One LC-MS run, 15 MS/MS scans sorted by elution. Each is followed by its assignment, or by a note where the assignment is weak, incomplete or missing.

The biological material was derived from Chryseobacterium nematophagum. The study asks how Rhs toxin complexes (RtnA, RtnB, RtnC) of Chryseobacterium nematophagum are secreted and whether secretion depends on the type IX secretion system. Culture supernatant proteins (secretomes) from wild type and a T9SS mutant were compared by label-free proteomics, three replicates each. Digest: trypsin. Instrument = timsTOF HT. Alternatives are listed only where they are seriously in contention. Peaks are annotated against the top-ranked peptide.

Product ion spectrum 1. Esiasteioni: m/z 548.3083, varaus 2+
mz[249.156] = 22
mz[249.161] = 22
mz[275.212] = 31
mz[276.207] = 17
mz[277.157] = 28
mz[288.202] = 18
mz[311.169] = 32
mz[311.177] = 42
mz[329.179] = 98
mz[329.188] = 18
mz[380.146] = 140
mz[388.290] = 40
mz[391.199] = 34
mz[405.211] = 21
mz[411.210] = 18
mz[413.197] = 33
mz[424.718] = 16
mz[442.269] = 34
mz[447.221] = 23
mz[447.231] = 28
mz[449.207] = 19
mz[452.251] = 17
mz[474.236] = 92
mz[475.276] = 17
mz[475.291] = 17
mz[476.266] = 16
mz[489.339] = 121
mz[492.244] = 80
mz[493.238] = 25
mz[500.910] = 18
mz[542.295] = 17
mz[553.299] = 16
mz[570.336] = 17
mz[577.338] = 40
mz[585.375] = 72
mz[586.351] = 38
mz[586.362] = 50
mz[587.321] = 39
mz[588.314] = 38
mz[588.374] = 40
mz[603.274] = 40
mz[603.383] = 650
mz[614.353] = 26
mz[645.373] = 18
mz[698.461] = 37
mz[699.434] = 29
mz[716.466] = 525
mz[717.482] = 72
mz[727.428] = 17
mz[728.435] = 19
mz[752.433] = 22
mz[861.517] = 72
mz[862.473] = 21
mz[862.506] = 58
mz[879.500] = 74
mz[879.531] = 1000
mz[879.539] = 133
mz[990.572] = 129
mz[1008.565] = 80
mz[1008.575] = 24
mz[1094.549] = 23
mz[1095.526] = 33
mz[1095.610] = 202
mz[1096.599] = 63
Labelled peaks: 249.16 = YI-28 internal, 275.21 = y2, 277.16 = YI internal, 380.15 = b3, 388.29 = y3, 391.20 = YIN internal, 442.27 = INTL internal, 489.34 = y4, 492.24 = YINT internal, 585.38 = y5-18, 586.35 = y5-17, 603.38 = y5, 698.46 = y6-18, 699.43 = y6-17, 716.47 = y6, 861.52 = y7-18, 862.51 = y7-17, 879.53 = y7, 990.57 = y8-18, 1008.58 = y8, 1095.61 = precursor
Proposed sequence: SEYINTLKK [99%]
Calculated monoisotopic mass: 1094.5972 Da
Precursor mass error: +4.4 ppm
Intensity explained: 69%
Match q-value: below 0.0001
Organism: Chryseobacterium nematophagum
Neutral mass: 1094.602 Da

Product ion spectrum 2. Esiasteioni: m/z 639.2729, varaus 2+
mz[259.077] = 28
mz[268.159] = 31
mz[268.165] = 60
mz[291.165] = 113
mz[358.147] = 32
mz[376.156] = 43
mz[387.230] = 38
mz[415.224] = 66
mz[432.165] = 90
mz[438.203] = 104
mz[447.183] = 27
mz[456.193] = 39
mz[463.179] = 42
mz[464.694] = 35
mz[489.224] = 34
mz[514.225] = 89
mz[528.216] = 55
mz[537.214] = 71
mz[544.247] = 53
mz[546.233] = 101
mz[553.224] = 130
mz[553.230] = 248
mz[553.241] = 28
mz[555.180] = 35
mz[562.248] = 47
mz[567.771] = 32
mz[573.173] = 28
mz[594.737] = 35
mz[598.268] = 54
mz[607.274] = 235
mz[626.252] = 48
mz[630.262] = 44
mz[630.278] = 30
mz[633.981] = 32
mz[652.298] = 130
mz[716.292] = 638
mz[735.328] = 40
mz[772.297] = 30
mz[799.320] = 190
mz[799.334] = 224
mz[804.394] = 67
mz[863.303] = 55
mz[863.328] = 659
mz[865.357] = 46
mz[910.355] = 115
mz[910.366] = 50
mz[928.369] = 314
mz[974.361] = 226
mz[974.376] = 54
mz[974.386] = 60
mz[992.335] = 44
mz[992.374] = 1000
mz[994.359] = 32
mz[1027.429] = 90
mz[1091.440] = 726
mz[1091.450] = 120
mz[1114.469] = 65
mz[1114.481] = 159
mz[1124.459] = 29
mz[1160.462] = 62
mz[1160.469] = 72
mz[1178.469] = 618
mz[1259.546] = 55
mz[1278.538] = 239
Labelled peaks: 268.17 = b3-18, 291.17 = y3, 376.16 = VEM(ox) internal, 415.22 = b4, 432.17 = y7^2+, 438.20 = y4, 514.23 = y9-64^2+, 537.21 = y9-18^2+, 544.25 = b5-18, 546.23 = y9^2+, 553.23 = y5, 555.18 = EM(ox)YD internal, 562.25 = b5, 573.17 = M(ox)YDM(ox) internal, 607.27 = precursor-64^2+, 630.26 = precursor-18^2+, 652.30 = y6-64, 716.29 = y6, 799.33 = y7-64, 863.33 = y7, 928.37 = y8-64, 974.36 = y8-18, 992.37 = y8, 1091.44 = y9, 1114.47 = y10-64, 1160.46 = y10-18, 1178.47 = y10
Proposed sequence: VSVEM(ox)YDM(ox)SGK [99%]
Calculated monoisotopic mass: 1276.5315 Da
Precursor mass error: -0.2 ppm
Intensity explained: 73%
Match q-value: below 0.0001
Neutral mass: 1276.531 Da

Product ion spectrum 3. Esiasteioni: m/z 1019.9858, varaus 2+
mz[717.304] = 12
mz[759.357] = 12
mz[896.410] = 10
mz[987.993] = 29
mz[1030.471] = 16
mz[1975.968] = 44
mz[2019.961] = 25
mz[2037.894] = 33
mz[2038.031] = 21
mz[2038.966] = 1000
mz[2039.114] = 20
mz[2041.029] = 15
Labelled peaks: 717.30 = b7, 759.36 = y7, 896.41 = y8, 1030.47 = b10, 2038.97 = precursor
Proposed sequence: ALSESNDVVDIHHAGTAM(ox)R [60%]
Neutral mass: 2037.957 Da

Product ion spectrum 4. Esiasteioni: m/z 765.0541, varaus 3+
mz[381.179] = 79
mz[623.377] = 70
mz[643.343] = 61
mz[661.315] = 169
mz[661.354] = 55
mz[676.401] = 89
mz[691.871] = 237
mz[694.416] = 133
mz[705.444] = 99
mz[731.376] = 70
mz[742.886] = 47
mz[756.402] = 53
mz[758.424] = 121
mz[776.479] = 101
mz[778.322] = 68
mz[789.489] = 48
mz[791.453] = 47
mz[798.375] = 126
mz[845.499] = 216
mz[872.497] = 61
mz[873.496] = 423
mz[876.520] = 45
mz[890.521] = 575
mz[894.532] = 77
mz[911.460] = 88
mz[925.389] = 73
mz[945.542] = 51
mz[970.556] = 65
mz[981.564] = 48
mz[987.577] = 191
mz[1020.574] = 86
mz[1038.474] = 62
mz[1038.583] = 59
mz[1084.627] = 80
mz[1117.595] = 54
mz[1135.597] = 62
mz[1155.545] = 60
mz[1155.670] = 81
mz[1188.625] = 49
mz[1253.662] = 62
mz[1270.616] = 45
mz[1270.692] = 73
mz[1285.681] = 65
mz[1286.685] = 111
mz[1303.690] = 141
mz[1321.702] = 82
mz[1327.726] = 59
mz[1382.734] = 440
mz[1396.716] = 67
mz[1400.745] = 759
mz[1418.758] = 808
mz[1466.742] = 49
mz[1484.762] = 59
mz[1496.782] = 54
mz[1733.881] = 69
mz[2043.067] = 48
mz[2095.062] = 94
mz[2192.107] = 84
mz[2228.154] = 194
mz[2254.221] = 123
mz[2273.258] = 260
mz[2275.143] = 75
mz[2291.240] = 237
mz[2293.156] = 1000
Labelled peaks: 661.32 = y6, 731.38 = y20^3+, 798.38 = y7, 911.46 = y8, 1733.88 = y16, 2095.06 = y19, 2192.11 = y20, 2293.16 = precursor
Proposed sequence: TPM(ox)TLGHSTVDLIIHPDNTSK [90%]
Calculated monoisotopic mass: 2292.1420 Da
Precursor mass error: -0.7 ppm
Intensity explained: 18%
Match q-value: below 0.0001
Neutral mass: 2292.140 Da

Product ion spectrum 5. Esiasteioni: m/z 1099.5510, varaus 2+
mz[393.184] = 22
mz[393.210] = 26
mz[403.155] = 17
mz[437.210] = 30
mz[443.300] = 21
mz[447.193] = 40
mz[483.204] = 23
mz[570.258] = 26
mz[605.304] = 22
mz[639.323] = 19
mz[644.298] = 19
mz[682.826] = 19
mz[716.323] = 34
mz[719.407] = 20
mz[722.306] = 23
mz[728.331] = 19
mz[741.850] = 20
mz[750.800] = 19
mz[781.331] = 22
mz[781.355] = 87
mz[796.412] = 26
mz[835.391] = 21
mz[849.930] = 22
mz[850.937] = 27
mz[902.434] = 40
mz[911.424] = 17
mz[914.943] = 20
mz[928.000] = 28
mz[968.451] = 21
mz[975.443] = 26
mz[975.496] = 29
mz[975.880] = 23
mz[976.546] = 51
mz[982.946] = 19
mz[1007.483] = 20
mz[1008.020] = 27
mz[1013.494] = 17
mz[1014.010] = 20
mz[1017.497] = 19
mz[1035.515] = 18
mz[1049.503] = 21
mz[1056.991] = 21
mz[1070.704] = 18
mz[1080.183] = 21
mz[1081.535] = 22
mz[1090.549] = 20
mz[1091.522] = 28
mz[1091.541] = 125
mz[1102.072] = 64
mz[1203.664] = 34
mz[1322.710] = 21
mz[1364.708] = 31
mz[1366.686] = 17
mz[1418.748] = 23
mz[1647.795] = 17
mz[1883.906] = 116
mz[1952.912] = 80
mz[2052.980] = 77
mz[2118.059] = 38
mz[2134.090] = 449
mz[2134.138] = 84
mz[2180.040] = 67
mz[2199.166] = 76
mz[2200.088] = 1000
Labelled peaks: 393.21 = y3, 716.32 = b7-18, 719.41 = y6, 835.39 = b8, 849.93 = y14^2+, 968.45 = b17-17^2+, 976.55 = y8, 1007.48 = y17^2+, 1017.50 = b18-18^2+, 1090.55 = precursor-18^2+, 1203.66 = y10, 1952.91 = b17
Proposed sequence: IAEGESFTC(cam)NIKENVLM(ox)VK [90%]
Calculated monoisotopic mass: 2197.0759 Da
Precursor mass error: +5.3 ppm
Intensity explained: 11%
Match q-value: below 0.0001
Organism: Chryseobacterium nematophagum
Neutral mass: 2197.087 Da

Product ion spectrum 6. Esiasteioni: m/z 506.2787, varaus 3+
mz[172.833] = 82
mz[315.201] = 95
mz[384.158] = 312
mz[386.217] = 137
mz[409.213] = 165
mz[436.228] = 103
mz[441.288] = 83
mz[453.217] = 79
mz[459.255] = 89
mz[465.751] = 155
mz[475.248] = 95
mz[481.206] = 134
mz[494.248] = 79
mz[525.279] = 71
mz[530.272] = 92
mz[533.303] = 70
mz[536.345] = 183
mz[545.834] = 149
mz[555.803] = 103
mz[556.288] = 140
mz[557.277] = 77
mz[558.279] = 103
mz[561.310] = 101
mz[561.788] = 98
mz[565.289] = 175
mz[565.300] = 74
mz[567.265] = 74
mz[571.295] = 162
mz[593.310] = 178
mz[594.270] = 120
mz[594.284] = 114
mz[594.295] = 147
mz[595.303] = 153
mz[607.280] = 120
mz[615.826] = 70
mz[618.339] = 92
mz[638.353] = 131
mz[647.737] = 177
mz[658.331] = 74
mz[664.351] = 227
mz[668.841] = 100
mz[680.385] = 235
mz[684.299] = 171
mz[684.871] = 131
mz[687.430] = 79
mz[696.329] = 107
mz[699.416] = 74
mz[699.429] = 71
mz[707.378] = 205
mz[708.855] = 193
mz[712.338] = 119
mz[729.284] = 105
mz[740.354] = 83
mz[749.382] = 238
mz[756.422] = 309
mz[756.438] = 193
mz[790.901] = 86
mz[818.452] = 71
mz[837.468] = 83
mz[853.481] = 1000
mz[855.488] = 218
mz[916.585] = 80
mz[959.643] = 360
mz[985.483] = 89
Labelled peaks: 384.16 = GYY internal, 481.21 = PGYY internal, 494.25 = b4, 536.35 = y4, 555.80 = y10^2+, 593.31 = b5, 594.30 = PGYYL internal, 664.35 = b6, 684.87 = y12-17^2+, 699.42 = y5, 707.38 = PGYYLL internal, 756.42 = y6, 853.48 = y7
Proposed sequence: MKFSVAPGYYLLK [99%]
Calculated monoisotopic mass: 1515.8160 Da
Precursor mass error: -1.1 ppm
Intensity explained: 33%
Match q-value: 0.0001
Organism: Chryseobacterium nematophagum
Neutral mass: 1515.814 Da

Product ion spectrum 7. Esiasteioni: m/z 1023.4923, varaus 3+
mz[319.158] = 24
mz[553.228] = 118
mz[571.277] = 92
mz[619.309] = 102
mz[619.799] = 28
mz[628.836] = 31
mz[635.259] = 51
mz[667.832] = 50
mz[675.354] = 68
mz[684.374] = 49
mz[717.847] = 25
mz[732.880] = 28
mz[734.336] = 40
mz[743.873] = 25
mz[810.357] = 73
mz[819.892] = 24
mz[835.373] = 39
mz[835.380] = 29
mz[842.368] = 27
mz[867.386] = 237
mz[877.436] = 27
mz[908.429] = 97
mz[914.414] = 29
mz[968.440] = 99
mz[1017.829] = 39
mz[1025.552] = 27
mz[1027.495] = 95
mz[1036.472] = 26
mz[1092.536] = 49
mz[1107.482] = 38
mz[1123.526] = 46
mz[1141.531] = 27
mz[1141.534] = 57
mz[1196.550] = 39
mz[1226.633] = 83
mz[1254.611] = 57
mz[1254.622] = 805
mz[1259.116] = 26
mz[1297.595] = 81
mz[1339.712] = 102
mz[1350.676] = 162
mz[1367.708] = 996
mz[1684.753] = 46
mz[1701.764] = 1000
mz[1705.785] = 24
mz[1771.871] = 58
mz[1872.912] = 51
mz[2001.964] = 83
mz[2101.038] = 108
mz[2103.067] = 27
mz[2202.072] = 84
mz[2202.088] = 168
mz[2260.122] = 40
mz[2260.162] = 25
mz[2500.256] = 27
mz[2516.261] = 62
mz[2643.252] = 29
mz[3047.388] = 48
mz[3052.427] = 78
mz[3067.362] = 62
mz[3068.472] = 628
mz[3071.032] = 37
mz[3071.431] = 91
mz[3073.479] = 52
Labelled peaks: 319.16 = y3, 553.23 = y5, 571.28 = b11^2+, 619.31 = b12-17^2+, 635.26 = y6-17, 675.35 = b13-18^2+, 732.88 = b14^2+, 810.36 = y8, 842.37 = y17-18^2+, 867.39 = y9, 877.44 = b17-18^2+, 914.41 = b9, 968.44 = y10, 1017.83 = precursor-17^3+, 1027.50 = b10, 1092.54 = b21-18^2+, 1123.53 = b11-18, 1141.53 = b11, 1196.55 = y12, 1226.63 = a12, 1254.62 = b12, 1297.60 = y13, 1339.71 = a13, 1350.68 = b13-17, 1367.71 = b13, 1684.75 = y17-17, 1701.76 = y17, 1771.87 = b17, 1872.91 = b18, 2001.96 = b19, 2101.04 = b20, 2202.09 = b21, 2516.26 = b25, 3068.47 = precursor
Proposed sequence: GFHINSSGNLNLIPGSYTEVTGGTVSM(ox)DGK [90%]
Calculated monoisotopic mass: 3067.4557 Da
Precursor mass error: -0.2 ppm
Intensity explained: 82%
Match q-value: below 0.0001
Neutral mass: 3067.455 Da

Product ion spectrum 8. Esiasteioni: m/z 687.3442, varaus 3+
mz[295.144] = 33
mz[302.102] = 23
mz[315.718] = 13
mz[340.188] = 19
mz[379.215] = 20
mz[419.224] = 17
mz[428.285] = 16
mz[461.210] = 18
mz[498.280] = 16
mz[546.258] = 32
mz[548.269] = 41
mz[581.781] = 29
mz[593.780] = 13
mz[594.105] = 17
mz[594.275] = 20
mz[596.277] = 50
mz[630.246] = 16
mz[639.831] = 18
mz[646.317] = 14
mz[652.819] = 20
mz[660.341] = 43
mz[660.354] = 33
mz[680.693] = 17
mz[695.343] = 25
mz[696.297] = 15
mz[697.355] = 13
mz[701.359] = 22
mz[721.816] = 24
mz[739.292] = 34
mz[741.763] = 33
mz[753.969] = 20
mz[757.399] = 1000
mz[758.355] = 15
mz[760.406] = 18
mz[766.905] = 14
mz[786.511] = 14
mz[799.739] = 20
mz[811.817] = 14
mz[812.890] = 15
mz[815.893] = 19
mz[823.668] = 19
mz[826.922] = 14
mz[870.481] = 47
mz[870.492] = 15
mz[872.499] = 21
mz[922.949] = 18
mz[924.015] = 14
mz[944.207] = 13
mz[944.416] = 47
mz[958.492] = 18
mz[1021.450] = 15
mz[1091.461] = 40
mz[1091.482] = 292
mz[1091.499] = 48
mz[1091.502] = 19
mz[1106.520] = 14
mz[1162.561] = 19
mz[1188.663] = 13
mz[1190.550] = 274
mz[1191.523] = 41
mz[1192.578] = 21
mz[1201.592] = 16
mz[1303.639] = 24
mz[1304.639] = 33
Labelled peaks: 295.14 = b2, 340.19 = PLE internal, 660.34 = y5, 757.40 = y6, 870.48 = y7, 1091.48 = b10, 1190.55 = b11, 1303.64 = b12, 1304.64 = b12 13C
Proposed sequence: FFISHGTDDAVIPLEWGR [90%]
Calculated monoisotopic mass: 2059.0163 Da
Precursor mass error: -2.7 ppm
Intensity explained: 60%
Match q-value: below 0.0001
Neutral mass: 2059.011 Da

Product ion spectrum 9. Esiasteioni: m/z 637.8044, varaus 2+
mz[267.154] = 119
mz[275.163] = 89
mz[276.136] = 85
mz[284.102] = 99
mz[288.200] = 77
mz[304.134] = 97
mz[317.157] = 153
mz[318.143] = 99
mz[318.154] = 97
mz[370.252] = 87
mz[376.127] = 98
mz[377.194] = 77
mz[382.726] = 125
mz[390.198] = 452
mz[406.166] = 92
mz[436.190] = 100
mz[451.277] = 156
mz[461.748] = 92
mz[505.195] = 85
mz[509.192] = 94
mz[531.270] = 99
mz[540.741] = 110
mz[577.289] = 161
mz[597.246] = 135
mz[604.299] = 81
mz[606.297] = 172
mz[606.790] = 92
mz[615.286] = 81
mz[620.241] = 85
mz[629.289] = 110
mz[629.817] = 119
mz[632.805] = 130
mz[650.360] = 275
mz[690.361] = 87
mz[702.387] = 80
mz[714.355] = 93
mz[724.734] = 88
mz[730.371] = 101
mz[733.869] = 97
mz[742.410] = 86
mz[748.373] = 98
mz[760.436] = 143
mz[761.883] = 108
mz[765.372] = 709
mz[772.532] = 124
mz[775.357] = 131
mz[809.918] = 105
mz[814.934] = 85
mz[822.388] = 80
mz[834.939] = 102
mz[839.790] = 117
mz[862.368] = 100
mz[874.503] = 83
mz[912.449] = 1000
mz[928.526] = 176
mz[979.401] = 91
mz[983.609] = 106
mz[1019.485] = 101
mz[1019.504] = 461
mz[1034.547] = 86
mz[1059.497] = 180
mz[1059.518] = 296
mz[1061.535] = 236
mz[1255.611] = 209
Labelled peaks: 390.20 = y4, 629.29 = precursor-17^2+, 650.36 = y6, 765.37 = y7, 912.45 = y8, 1059.52 = y9
Proposed sequence: NTFFDFIDAGK [99%]
Calculated monoisotopic mass: 1273.5979 Da
Precursor mass error: -2.9 ppm
Intensity explained: 30%
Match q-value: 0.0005
Neutral mass: 1273.594 Da

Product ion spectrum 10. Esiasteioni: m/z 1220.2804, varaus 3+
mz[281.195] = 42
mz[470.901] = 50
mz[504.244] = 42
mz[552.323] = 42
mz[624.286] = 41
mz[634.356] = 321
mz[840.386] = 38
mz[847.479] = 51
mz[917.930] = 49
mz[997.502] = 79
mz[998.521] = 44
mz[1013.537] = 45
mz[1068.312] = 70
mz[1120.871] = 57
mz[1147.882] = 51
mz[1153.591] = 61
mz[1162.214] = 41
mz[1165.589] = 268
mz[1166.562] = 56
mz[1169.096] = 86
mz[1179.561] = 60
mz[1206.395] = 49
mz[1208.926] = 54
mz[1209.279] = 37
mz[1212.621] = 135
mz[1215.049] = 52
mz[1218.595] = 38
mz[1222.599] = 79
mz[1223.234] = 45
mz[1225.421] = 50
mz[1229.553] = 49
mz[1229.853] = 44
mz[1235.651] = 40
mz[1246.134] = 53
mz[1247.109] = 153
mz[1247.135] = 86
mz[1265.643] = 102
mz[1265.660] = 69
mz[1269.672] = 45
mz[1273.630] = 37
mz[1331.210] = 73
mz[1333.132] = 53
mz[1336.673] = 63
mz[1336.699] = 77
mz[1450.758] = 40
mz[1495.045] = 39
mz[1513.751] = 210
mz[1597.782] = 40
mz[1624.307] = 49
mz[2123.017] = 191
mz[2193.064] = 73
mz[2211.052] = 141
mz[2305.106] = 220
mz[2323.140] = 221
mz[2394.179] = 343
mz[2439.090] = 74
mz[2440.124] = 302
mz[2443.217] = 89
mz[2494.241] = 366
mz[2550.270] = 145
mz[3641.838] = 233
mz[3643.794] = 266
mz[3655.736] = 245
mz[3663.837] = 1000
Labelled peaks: 504.24 = NFLE internal, 552.32 = b6-18, 634.36 = y6, 847.48 = y8, 997.50 = b19^2+, 1013.54 = b10, 1166.56 = y11, 1247.11 = b24^2+, 1265.66 = y12, 1333.13 = b26^2+, 1336.70 = y13, 2123.02 = b20, 2193.06 = b21-17, 2305.11 = b22-18, 2323.14 = b22, 2394.18 = b23, 2550.27 = b25
Proposed sequence: VTVNGVSQEVSHSHASNFLESIAVGDFNVPAGYVK [90%]
Calculated monoisotopic mass: 3657.8063 Da
Precursor mass error: +3.6 ppm
Intensity explained: 30%
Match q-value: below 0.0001
Organism: Chryseobacterium nematophagum
Neutral mass: 3657.819 Da

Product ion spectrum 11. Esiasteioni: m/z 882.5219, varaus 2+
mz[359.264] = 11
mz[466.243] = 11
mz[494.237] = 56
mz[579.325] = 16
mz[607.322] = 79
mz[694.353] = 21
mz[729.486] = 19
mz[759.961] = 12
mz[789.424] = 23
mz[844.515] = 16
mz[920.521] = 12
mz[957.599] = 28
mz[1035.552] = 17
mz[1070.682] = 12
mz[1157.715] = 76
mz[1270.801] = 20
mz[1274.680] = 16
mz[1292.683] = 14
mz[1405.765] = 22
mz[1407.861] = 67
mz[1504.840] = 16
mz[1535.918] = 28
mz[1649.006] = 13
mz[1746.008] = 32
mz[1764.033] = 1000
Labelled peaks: 359.26 = y3, 466.24 = a4, 494.24 = b4, 579.33 = a5, 607.32 = b5, 694.35 = b6, 729.49 = y7, 789.42 = b7-18, 844.52 = y8, 920.52 = b8, 957.60 = y9, 1035.55 = b9, 1070.68 = y10, 1157.72 = y11, 1270.80 = y12, 1274.68 = b12-18, 1292.68 = b12, 1405.77 = b13, 1407.86 = y13, 1504.84 = b14, 1535.92 = y14, 1649.01 = y15, 1764.03 = precursor
Proposed sequence: DIQHISILDLSGIVIK [99%]
Calculated monoisotopic mass: 1763.0193 Da
Precursor mass error: +5.6 ppm
Intensity explained: 97%
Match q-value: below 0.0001
Neutral mass: 1763.029 Da

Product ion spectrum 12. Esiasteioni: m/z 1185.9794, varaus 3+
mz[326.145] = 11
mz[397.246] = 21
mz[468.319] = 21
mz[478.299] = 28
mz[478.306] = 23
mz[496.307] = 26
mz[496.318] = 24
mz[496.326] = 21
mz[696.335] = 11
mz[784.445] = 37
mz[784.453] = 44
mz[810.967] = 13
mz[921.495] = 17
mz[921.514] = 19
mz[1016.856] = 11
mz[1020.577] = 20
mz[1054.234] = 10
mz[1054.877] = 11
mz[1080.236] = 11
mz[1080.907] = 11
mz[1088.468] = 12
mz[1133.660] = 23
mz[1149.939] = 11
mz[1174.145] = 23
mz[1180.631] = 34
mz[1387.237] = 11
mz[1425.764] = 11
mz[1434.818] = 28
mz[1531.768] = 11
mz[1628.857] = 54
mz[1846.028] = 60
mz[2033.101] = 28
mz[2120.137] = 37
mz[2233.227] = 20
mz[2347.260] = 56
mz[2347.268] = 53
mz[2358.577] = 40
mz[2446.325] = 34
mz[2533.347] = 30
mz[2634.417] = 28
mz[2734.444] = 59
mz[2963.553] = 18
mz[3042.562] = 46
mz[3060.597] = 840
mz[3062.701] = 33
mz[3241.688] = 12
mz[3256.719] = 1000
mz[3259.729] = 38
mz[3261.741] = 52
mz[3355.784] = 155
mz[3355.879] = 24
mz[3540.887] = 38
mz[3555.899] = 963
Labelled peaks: 326.15 = PNN internal, 397.25 = b4, 468.32 = a5, 478.30 = b5-18, 496.32 = b5, 784.45 = y6, 810.97 = y14^2+, 921.51 = y7, 1020.58 = y8, 1133.66 = y9, 1174.15 = y20^2+, 1434.82 = y12, 1628.86 = y29^2+, 2033.10 = y17, 2120.14 = y18, 2233.23 = y19, 2347.26 = y20, 2446.33 = y21, 2533.35 = y22, 2634.42 = y23, 2963.55 = y26, 3042.56 = y27-18, 3060.60 = y27, 3256.72 = y29, 3355.78 = y30, 3555.90 = precursor
Proposed sequence: ISVPVPNNTTSVNLSWPESVTSLIVHPHVYLR [99%]
Calculated monoisotopic mass: 3554.8886 Da
Precursor mass error: +7.8 ppm
Intensity explained: 84%
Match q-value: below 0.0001
Organism: Chryseobacterium nematophagum
Neutral mass: 3554.916 Da

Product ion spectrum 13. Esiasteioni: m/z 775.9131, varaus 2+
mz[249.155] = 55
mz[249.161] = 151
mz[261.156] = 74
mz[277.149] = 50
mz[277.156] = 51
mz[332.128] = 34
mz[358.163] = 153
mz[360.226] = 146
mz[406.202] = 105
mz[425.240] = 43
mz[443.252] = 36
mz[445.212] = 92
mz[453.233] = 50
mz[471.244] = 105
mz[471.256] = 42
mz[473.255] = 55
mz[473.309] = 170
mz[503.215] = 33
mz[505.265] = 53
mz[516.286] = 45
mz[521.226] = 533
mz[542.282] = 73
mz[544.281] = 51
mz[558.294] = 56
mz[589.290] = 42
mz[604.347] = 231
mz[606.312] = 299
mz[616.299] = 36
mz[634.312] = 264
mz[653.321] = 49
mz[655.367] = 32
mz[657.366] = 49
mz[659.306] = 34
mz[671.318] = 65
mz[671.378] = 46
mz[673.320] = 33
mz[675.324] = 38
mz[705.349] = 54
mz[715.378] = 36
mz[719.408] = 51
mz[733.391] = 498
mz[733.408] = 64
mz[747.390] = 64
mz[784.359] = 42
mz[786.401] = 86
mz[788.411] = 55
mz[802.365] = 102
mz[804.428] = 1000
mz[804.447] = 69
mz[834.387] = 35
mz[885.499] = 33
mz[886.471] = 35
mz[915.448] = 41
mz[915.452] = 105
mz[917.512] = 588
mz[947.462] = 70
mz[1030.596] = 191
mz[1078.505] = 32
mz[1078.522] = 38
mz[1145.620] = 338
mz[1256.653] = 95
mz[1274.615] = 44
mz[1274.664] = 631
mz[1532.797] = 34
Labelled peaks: 249.16 = a2, 261.16 = y2, 277.16 = b2, 332.13 = AEM internal, 358.16 = IED internal, 360.23 = y3, 406.20 = b3, 445.21 = LAEM internal, 471.24 = IEDL internal, 473.31 = y4, 503.22 = b4-18, 521.23 = b4, 604.35 = y5, 606.31 = a5, 616.30 = b5-18, 634.31 = b5, 715.38 = y6-18, 733.39 = y6, 747.39 = b6, 804.43 = y7, 917.51 = y8, 947.46 = b8, 1030.60 = y9, 1078.51 = b9, 1145.62 = y10, 1256.65 = y11-18, 1274.66 = y11
Proposed sequence: YIEDLLAEMLVNK [99%]
Calculated monoisotopic mass: 1549.8062 Da
Precursor mass error: +3.5 ppm
Intensity explained: 76%
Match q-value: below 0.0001
Organism: Chryseobacterium nematophagum
Neutral mass: 1549.812 Da

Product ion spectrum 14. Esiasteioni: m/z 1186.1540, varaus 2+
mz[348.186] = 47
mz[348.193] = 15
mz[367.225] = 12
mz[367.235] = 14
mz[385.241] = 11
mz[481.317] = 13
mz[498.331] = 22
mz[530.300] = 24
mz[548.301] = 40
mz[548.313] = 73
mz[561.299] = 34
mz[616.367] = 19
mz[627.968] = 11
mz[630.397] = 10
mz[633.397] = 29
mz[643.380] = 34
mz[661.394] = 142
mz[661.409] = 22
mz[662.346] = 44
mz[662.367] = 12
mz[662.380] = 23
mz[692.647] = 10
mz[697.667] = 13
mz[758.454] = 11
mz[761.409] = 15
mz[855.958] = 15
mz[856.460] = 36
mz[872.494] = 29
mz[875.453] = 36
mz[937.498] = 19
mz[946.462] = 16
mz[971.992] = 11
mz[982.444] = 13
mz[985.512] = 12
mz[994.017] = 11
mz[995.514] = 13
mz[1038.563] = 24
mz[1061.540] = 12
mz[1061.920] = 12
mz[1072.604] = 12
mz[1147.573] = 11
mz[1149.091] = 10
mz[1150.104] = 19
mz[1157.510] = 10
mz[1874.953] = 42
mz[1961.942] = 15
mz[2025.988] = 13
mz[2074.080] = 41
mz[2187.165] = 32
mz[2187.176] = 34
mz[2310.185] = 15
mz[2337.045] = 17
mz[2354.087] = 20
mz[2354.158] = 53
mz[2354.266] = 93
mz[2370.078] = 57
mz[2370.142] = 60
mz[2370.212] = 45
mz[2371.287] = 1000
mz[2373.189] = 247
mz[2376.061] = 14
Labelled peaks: 348.19 = y3, 367.24 = b4-18, 385.24 = b4, 498.33 = b5, 561.30 = y5, 633.40 = a6, 643.38 = b6-18, 661.39 = b6, 662.35 = y6, 758.45 = b7, 761.41 = y7, 855.96 = y16^2+, 872.49 = b8, 875.45 = y8, 937.50 = y17^2+, 985.51 = y18-17^2+, 994.02 = y18^2+, 2074.08 = y19, 2187.17 = y20, 2371.29 = precursor
Proposed sequence: IAISLYPNPVSDILNVTNVSNK [99%]
Calculated monoisotopic mass: 2370.2795 Da
Precursor mass error: +5.9 ppm
Intensity explained: 57%
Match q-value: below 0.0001
Neutral mass: 2370.293 Da

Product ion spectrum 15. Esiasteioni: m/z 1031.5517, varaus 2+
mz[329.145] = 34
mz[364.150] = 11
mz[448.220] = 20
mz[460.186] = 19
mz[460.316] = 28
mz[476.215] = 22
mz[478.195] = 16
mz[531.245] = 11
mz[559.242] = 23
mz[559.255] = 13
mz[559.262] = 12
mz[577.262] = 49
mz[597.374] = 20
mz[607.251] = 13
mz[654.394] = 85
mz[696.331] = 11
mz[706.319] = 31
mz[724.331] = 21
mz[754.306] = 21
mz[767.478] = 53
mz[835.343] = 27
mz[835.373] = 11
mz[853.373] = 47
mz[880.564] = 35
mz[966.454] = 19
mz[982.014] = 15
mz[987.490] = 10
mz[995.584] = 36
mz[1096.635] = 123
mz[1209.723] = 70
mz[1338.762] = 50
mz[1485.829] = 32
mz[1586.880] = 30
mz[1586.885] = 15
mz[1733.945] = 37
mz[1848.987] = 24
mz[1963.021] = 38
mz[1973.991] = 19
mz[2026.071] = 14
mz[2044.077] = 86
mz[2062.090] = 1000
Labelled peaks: 329.15 = b3, 364.15 = DFT internal, 448.22 = a4, 460.32 = y4, 476.22 = b4, 478.20 = NDFT internal, 559.26 = b5-18, 577.26 = b5, 597.37 = y5, 654.39 = y6, 706.32 = b6-18, 724.33 = b6, 767.48 = y7, 853.37 = b7, 880.56 = y8, 966.45 = b8, 982.01 = y17^2+, 995.58 = y9, 1096.64 = y10, 1209.72 = y11, 1338.76 = y12, 1485.83 = y13, 1586.88 = y14, 1733.95 = y15, 1848.99 = y16, 1963.02 = y17, 2062.09 = precursor
Proposed sequence: VNDFTFEITDLLGHSLIK [99%]
Calculated monoisotopic mass: 2061.0783 Da
Precursor mass error: +5.1 ppm
Intensity explained: 87%
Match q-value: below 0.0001
Neutral mass: 2061.089 Da